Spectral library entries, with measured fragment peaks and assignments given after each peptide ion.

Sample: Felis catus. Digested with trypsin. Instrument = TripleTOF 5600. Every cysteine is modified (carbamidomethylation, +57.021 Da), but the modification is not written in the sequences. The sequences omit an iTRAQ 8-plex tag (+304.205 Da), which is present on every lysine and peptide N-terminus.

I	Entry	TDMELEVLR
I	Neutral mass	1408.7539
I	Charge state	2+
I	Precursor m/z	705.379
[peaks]
Peak: 1409.752, Intensity: 1.00 <precursor>;
Peak: 1391.740, Intensity: 0.09;
Peak: 1265.628, Intensity: 0.03;
Peak: 1263.657, Intensity: 0.06;
Peak: 1263.615, Intensity: 0.03;
Peak: 1262.680, Intensity: 0.03;
Peak: 1261.692, Intensity: 0.05;
Peak: 1261.643, Intensity: 0.06;
Peak: 1261.598, Intensity: 0.03;
Peak: 1245.658, Intensity: 0.03;
Peak: 1245.623, Intensity: 0.05;
Peak: 1187.576, Intensity: 0.03;
Peak: 1105.553, Intensity: 0.65;
Peak: 1023.496, Intensity: 0.13 <b(6)>;
Peak: 1004.524, Intensity: 0.06;
Peak: 1004.494, Intensity: 0.07 <y(8)>;
Peak: 894.453, Intensity: 0.04 <b(5)>;
Peak: 889.484, Intensity: 0.34 <y(7)>;
Peak: 781.396, Intensity: 0.03;
Peak: 781.359, Intensity: 0.10 <b(4)>;
Peak: 758.444, Intensity: 0.04 <y(6)>;
Peak: 629.393, Intensity: 0.11 <y(5)>;
Peak: 521.283, Intensity: 0.16 <b(2)>;
Peak: 474.268, Intensity: 0.03;
Peak: 406.256, Intensity: 0.03 <b(1)>;
Peak: 388.246, Intensity: 0.04;
Peak: 387.272, Intensity: 0.08 <y(3)>;
Peak: 288.204, Intensity: 0.03 <y(2)>;
Peak: 271.177, Intensity: 0.04 <y(2)-NH3>;
Peak: 221.196, Intensity: 0.03;
Peak: 219.195, Intensity: 0.02;
Peak: 205.191, Intensity: 0.05;
Peak: 203.184, Intensity: 0.06;
Peak: 201.184, Intensity: 0.05;
Peak: 175.119, Intensity: 0.17 <y(1)>;
Peak: 158.093, Intensity: 0.03 <y(1)-NH3>;
Peak: 147.110, Intensity: 0.03;
Peak: 145.104, Intensity: 0.03;
Peak: 143.105, Intensity: 0.03;
Peak: 141.092, Intensity: 0.03
//
Reliability: 0.99

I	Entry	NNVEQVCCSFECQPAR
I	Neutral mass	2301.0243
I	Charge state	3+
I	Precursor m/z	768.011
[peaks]
Peak: 1534.785, Intensity: 0.86;
Peak: 1533.825, Intensity: 1.00;
Peak: 1515.753, Intensity: 0.29;
Peak: 1434.751, Intensity: 0.98;
Peak: 1314.560, Intensity: 0.28;
Peak: 1314.520, Intensity: 0.45 <y(10)>;
Peak: 1314.474, Intensity: 0.35;
Peak: 1314.439, Intensity: 0.24;
Peak: 1231.591, Intensity: 0.26;
Peak: 1229.591, Intensity: 0.59;
Peak: 1229.544, Intensity: 0.42;
Peak: 1212.603, Intensity: 0.25;
Peak: 1154.500, Intensity: 0.33;
Peak: 1154.450, Intensity: 0.34 <y(9)>;
Peak: 1131.579, Intensity: 0.27;
Peak: 994.430, Intensity: 0.37 <y(8)>;
Peak: 994.411, Intensity: 0.30;
Peak: 988.528, Intensity: 0.45 <b(6)>;
Peak: 987.479, Intensity: 0.39;
Peak: 987.444, Intensity: 0.28;
Peak: 907.405, Intensity: 0.37 <y(7)>;
Peak: 889.485, Intensity: 0.59;
Peak: 889.455, Intensity: 0.50 <b(5)>;
Peak: 761.418, Intensity: 0.25 <b(4)>;
Peak: 761.401, Intensity: 0.36;
Peak: 761.376, Intensity: 0.30;
Peak: 760.347, Intensity: 0.47 <y(6)>;
Peak: 632.363, Intensity: 0.61 <b(3)>;
Peak: 632.341, Intensity: 0.24;
Peak: 631.289, Intensity: 0.55 <y(5)>;
Peak: 549.276, Intensity: 0.27;
Peak: 533.292, Intensity: 0.79 <b(2)>;
Peak: 533.276, Intensity: 0.24;
Peak: 434.256, Intensity: 0.29;
Peak: 419.253, Intensity: 0.33 <b(1)>;
Peak: 362.228, Intensity: 0.33;
Peak: 343.207, Intensity: 0.65 <y(3)>;
Peak: 219.195, Intensity: 0.27;
Peak: 175.118, Intensity: 0.93 <y(1)>;
Peak: 143.105, Intensity: 0.31
//
Reliability: 0.99

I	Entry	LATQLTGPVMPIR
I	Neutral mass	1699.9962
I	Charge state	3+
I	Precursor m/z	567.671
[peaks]
Peak: 983.572, Intensity: 0.15 <y(9)>;
Peak: 870.489, Intensity: 0.53 <y(8)>;
Peak: 831.523, Intensity: 0.06 <b(5)>;
Peak: 769.439, Intensity: 0.58 <y(7)>;
Peak: 718.438, Intensity: 0.41 <b(4)>;
Peak: 712.418, Intensity: 0.50 <y(6)>;
Peak: 700.425, Intensity: 0.15 <b(4)-H2O>;
Peak: 690.440, Intensity: 0.08;
Peak: 674.411, Intensity: 0.06;
Peak: 615.368, Intensity: 0.25 <y(5)>;
Peak: 607.406, Intensity: 0.11;
Peak: 590.378, Intensity: 0.19 <b(3)>;
Peak: 572.370, Intensity: 0.44 <b(3)-H2O>;
Peak: 569.377, Intensity: 0.08;
Peak: 546.351, Intensity: 0.08;
Peak: 516.298, Intensity: 0.41 <y(4)>;
Peak: 499.273, Intensity: 0.10 <y(4)-NH3>;
Peak: 489.332, Intensity: 0.64 <b(2)>;
Peak: 418.294, Intensity: 1.00 <b(1)>;
Peak: 390.300, Intensity: 0.12 <a(1)>;
Peak: 385.257, Intensity: 0.37 <y(3)>;
Peak: 368.231, Intensity: 0.36 <y(3)-NH3>;
Peak: 305.210, Intensity: 0.19;
Peak: 304.227, Intensity: 0.07;
Peak: 271.178, Intensity: 0.08 <y(2)-NH3>;
Peak: 254.152, Intensity: 0.11 <internal-GPV>;
Peak: 230.115, Intensity: 0.07 <internal-TQ>;
Peak: 226.157, Intensity: 0.06;
Peak: 212.104, Intensity: 0.07 <internal-TQ-H2O>;
Peak: 211.145, Intensity: 0.11 <internal-PI>;
Peak: 197.130, Intensity: 0.18 <internal-PV>;
Peak: 183.151, Intensity: 0.16 <internal-PI-CO>;
Peak: 175.120, Intensity: 0.24 <y(1)>;
Peak: 169.135, Intensity: 0.23 <internal-PV-CO>;
Peak: 155.083, Intensity: 0.19 <internal-GP>;
Peak: 145.104, Intensity: 0.09;
Peak: 143.106, Intensity: 0.08;
Peak: 141.094, Intensity: 0.07;
Peak: 139.088, Intensity: 0.07;
Peak: 127.088, Intensity: 0.09 <internal-GP-CO>
//
Reliability: 0.99